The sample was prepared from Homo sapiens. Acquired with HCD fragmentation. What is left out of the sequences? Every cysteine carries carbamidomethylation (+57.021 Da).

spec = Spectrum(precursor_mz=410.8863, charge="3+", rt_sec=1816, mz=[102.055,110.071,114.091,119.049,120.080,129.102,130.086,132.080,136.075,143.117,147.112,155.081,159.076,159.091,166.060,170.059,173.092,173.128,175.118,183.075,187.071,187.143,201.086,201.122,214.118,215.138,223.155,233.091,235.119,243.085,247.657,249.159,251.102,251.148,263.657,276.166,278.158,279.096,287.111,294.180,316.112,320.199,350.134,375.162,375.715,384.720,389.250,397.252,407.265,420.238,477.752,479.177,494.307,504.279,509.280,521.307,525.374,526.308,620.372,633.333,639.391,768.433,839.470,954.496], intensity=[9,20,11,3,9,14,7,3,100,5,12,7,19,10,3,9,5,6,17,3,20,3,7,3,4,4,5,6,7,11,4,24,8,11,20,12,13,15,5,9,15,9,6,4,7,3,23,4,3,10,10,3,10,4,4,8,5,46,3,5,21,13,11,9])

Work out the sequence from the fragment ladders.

Precursor m/z 410.8863 at 3+ works out to 1229.637 Da neutral mass.

y ladder, read from the C-terminal end, beginning with water plus a proton (19.018):
y1 175.118: +156.100 = R
y2 276.166: +101.048 = T
y3 389.250: +113.084 = L/I
y4 526.308: +137.058 = H
y5 639.391: +113.083 = L/I
y6 768.433: +129.042 = E
y7 839.470: +71.037 = A
y8 954.496: +115.026 = D
From the last y ion up to MH+: 276.15 = a gap consistent with L/I + Y

Combined: (276.15 Da)DAELHLTR. These steps give only the mass of each gap. Leu and Ile weigh the same, so both are written L.

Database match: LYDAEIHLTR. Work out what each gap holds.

276.15: LY, 276.147 by calculation
Total: 1229.640 Da calculated, 1229.637 Da from the precursor.

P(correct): 99%
Annotation: immonium Y 136.08; y4 526.31; a2 249.16; y3 389.25; y5 639.39; y4^2 263.66; immonium H 110.07; int(DA) 187.07; int(DA-CO) 159.08; y1 175.12; int(YD) 279.10; int(DAE) 316.11; y6 768.43; y2 276.17; y7 839.47; int(IH) 251.15; y7^2 420.24; y8^2 477.75; y5^2 320.20; immonium E 102.06; y8 954.50; int(YD-CO) 251.10; int(AE) 201.09; y6-H2O^2 375.72; int(YDA) 350.13; int(AE-CO) 173.09; int(IH-CO) 223.16; y4-NH3 509.28; int(LT) 215.14; y6^2 384.72; int(LT-CO) 187.14; int(YDAE) 479.18; int(AE-H2O) 183.08